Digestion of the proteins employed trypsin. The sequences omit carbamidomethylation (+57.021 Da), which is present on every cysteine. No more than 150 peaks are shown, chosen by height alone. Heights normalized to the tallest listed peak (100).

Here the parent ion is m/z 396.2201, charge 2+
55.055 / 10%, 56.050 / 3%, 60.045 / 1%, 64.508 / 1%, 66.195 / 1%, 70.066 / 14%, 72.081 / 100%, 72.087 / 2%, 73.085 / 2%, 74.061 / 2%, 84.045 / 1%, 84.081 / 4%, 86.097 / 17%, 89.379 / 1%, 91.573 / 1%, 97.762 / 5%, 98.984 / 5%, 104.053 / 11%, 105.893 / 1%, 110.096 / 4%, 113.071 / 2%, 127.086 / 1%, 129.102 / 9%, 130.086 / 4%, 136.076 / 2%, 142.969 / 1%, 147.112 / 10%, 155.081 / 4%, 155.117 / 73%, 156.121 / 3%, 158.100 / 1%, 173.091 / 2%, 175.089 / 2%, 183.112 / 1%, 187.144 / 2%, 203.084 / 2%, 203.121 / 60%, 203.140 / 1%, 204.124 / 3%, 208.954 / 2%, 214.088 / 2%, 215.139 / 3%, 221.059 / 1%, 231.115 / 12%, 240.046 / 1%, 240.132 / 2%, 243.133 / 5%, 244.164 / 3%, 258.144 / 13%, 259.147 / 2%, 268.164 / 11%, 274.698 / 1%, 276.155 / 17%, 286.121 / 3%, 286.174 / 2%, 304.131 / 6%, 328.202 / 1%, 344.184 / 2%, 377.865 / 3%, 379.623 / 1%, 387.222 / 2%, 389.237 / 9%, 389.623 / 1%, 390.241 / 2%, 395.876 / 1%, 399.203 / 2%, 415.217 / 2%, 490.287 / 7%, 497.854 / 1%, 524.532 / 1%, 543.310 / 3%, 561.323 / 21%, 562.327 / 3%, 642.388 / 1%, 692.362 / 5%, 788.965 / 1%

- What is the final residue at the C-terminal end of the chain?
  The residue is lysine (K).

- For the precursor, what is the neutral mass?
  First m/z − 1.00728, then × 2: 790.426 Da.

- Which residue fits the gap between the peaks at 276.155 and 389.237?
  A residue mass of 113.084, that of leucine or isoleucine (L/I), matches the observed gap of 113.082.

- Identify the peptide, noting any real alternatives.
  1) VMATIEK | 99%

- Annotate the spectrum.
  imm V 72.08, a2 203.12, y5 561.32, y2 276.16, imm L/I 86.10, y2-H2O 258.14, b2 231.12, imm M 104.05, ATI-H2O internal 268.16, y1 147.11, y3 389.24, y1-H2O 129.10, y4 490.29, MAT internal 304.13, y6 692.36, IE internal 243.13, imm K-NH3 84.08, y1-NH3 130.09, AT-H2O internal 155.08, TI internal 215.14, MAT-H2O internal 286.12, a2 M+1 204.12, y5 M+1 562.33, y5-H2O 543.31, TI-CO internal 187.14, imm T 74.06, ATIE internal 415.22, imm V M+1 73.09, MA internal 203.08, ATI internal 286.17, AT internal 173.09, MA-CO internal 175.09, y2-H2O M+1 259.15, y3 M+1 390.24, imm E-H2O 84.05

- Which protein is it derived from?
  B-cell CLL/lymphoma 7 protein family member C (BCL7C, Q8WUZ0), residues 21 to 27.

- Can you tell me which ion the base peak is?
  m/z 72.081 is labelled imm V, which refers to the immonium ion of valine.